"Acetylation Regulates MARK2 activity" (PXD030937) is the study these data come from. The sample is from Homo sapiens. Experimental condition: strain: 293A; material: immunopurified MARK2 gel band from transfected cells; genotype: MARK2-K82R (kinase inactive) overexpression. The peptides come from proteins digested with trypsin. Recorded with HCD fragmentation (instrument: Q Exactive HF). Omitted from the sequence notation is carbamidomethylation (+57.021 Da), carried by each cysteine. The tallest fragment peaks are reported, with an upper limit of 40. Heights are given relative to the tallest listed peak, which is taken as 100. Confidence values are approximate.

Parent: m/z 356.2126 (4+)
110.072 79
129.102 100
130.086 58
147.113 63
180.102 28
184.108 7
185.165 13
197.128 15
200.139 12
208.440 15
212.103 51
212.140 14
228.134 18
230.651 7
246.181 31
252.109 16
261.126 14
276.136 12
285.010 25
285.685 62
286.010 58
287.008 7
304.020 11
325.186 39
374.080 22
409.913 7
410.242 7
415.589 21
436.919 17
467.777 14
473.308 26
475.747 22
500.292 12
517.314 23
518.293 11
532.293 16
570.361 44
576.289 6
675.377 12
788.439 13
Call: IM(ox)KVLNHPNIVK (firm)
Modifications: oxidation on M2
Explained intensity: 70%
Bond coverage: 9 of 11
Protein: Serine/threonine-protein kinase MARK2 (MARK2, Q7KZI7)
Order not fixed by the main ion series: L5-H7
Peak assignments: y1 147.113, y2 246.181, y4 473.308, y5 570.361, y5++ 285.685, y8++ 467.777, y9++ 517.314, y11+++ 436.919, b2 261.126, b9++ 532.293, y1-H2O 129.102, y1-NH3 130.086, b2-CH4SO 197.128, internal PN-CO 184.108, internal LN-CO 200.139, internal PN 212.103, internal LN 228.134, internal NH 252.109, internal M(ox)K 276.136, internal PNI 325.186, H immonium 110.072